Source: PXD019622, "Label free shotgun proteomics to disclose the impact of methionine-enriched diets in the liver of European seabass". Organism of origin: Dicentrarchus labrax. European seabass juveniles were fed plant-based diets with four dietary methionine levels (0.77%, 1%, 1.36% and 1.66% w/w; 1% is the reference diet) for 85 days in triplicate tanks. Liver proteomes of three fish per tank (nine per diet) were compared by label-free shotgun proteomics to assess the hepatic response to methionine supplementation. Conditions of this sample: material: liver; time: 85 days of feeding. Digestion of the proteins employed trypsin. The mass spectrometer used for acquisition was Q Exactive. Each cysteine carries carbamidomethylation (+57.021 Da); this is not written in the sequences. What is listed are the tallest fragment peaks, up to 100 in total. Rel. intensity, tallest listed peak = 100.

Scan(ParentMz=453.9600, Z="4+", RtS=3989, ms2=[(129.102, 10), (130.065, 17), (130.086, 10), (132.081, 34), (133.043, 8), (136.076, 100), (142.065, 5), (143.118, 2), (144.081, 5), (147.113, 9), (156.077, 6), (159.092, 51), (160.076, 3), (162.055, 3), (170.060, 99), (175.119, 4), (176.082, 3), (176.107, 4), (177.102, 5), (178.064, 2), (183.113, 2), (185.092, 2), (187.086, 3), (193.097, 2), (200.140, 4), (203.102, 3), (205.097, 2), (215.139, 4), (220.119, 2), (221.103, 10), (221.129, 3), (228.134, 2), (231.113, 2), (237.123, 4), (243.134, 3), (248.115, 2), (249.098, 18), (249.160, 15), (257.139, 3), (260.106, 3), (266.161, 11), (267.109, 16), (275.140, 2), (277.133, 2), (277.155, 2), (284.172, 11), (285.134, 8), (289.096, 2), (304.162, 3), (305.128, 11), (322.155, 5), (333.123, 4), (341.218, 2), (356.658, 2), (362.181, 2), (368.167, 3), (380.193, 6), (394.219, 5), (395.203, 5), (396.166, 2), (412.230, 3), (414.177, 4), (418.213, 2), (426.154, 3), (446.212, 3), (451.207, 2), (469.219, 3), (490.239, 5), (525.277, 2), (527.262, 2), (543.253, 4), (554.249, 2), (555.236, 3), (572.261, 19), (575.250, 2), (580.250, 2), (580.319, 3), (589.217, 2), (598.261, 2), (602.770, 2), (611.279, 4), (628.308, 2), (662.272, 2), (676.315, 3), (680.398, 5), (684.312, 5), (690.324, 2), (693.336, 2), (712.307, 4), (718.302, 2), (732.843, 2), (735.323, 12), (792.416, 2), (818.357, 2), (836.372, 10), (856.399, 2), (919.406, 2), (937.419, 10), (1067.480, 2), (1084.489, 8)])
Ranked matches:
#1 WYLEHFTTYCQHK | secure
Chemical formula: C85H113N21O22S | Calculated mass: 1811.8090 Da | Error: +1.1 ppm | Explained intensity: 45% | From protein: IQ motif containing GTPase activating protein 2 (iqgap2, A0A8C4IQQ0) | Location: 343-355 | Taxon: Dicentrarchus labrax | Precursor neutral mass: 1811.811 Da | Stretches of unproven order: W1-E4
Annotated peaks: y1 (147.113), y2 (284.172), y3 (412.230), y4 (572.261), y5 (735.323), y5 2+ (368.167), y6 (836.372), y7 (937.419), y8 (1084.489), y9 2+ (611.279), y1-H2O (129.102), y1-NH3 (130.086), y2-H2O (266.161), y3-H2O (394.219), y3-NH3 (395.203), y4-H2O (554.249), y4-NH3 (555.236), y5-NH3 (718.302), y6-H2O (818.357), y7-H2O (919.406), a2 (322.155), LEH-H2O internal (362.181), LEH internal (380.193), EHF-H2O internal (396.166), EHF internal (414.177), CQH internal (426.154), LEHF internal (527.262), YLEH internal (543.253), YCQH internal (589.217), Imm-C(cam) (133.043), Imm-Y (136.076), Imm-W (159.092)